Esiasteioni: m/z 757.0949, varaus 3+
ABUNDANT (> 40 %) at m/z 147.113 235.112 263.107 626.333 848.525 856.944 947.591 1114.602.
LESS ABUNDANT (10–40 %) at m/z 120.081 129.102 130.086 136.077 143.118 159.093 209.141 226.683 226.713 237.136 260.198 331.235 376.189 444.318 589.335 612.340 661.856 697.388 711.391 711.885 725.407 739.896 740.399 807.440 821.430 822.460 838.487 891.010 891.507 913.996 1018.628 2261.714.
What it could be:
1) M[Dioxidation]VLLHVLFEHAVGYALLALK (0.90)
Bond coverage: 17 of 19; Protein's organism: Homo sapiens
Peak labels: F immonium = 120.08; y1-H2O = 129.10; y1-NH3 = 130.09; Y immonium = 136.08; y1 = 147.11; int. HV-CO = 209.14; a2 = 235.11; int. HV = 237.14; y2 = 260.20; b2 = 263.11; y3 = 331.24; b3 = 376.19; y4 = 444.32; b5 = 626.33; b11^2+ = 661.86; b12^2+ = 711.39; b6 = 725.41; b13^2+ = 739.90; b13^2+ M+1 = 740.40; b14^2+ = 821.43; b7 = 838.49; y8 = 848.53; b15^2+ = 856.94; y16^2+ = 891.01; y16^2+ M+1 = 891.51; y9 = 947.59; y10 = 1018.63; b9 = 1114.60

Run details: Sampled organism(s): Homo sapiens. Recorded for this sample: strain: HEK293T; material: nuclear extract; extract: pull-down with biotinylated G4-containing core promoter DNA; treatment: TMPyP4; dose: 20 µM. Protease for the digest: trypsin. How were the spectra acquired? On Orbitrap Exploris 480, using HCD.